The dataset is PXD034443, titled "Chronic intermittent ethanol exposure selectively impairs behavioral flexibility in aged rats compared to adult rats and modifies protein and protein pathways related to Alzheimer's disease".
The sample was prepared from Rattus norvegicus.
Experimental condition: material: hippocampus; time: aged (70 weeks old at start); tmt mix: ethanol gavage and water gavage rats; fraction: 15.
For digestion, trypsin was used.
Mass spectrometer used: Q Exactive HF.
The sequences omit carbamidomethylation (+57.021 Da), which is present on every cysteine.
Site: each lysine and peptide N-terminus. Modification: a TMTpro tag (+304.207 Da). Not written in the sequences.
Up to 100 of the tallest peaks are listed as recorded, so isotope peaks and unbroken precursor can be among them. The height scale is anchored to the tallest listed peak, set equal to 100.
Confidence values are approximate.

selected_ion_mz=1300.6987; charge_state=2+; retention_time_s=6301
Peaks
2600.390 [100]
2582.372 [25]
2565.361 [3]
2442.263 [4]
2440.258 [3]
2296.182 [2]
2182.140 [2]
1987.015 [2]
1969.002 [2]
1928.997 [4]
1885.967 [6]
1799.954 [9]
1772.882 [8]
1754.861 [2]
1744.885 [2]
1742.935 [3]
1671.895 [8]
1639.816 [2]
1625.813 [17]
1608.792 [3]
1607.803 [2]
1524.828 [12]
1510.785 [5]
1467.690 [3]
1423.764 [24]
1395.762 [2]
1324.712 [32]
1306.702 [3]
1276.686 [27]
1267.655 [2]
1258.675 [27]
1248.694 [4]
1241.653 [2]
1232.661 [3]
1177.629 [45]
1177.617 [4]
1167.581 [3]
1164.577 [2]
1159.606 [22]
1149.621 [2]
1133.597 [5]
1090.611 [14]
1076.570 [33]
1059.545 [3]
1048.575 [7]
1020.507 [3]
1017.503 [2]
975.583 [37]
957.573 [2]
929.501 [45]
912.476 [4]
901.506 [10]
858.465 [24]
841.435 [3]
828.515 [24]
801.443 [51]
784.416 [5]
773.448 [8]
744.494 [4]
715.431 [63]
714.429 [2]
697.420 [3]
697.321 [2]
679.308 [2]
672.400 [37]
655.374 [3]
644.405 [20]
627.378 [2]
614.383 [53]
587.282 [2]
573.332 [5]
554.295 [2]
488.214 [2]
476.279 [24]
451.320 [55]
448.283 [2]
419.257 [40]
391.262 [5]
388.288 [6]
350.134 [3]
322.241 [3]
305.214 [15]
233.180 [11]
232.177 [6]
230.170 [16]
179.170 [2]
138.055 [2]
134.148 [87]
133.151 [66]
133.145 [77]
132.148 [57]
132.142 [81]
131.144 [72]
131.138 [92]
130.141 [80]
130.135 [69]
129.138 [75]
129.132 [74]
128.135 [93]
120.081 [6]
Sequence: NGPVEGAFTVFSDFLTYK, 99%
PTMs: only the fixed ones | Bonds covered: 17 of 17 | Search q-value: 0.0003 | Order not fixed by the main ion series: none
Identified fragments:
mz,ion
451.320,y1
614.383,y2
715.431,y3
828.515,y4
975.583,y5
1090.611,y6
1324.712,y8
1524.828,y10
1671.895,y11
1742.935,y12
1799.954,y13
1928.997,y14
2182.140,y17
419.257,b1
476.279,b2
573.332,b3
672.400,b4
801.443,b5
858.465,b6
929.501,b7
1076.570,b8
1177.617,b9
1276.686,b10
1423.764,b11
1510.785,b12
1625.813,b13
1772.882,b14
1885.967,b15
1987.015,b16
697.420,y3-H2O
957.573,y5-H2O
1306.702,y8-H2O
655.374,b4-NH3
784.416,b5-NH3
841.435,b6-NH3
912.476,b7-NH3
1059.545,b8-NH3
1159.606,b9-H2O
1258.675,b10-H2O
1607.803,b13-H2O
1608.792,b13-NH3
1754.861,b14-H2O
1969.002,b16-H2O
391.262,a1
448.283,a2
644.405,a4
773.448,a5
901.506,a7
1048.575,a8
1149.621,a9
1248.694,a10
1395.762,a11
1744.885,a14
2600.390,parent
350.134,int(FSD)
120.081,immonium F
305.214,cleaved tag
128.135,reporter
129.132,reporter
129.138,reporter
130.135,reporter
130.141,reporter
131.138,reporter
131.144,reporter
132.142,reporter
132.148,reporter
133.145,reporter
133.151,reporter
134.148,reporter